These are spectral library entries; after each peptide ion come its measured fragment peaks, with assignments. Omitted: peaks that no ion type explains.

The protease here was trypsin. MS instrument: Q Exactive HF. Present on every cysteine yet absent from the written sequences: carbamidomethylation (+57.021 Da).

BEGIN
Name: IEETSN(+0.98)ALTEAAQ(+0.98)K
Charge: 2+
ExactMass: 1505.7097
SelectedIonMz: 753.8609
# Ion m/z  Abundance  Ion
147.112  56  y1
215.138  911  a2
243.133  999  b2
372.174  173  b3
418.228  57  y4
648.319  446  y6
761.401  292  y7
832.443  187  y8
947.465  320  y9
1034.497  504  y10
1135.547  418  y11
1264.588  724  y12
END
Confidence: 99%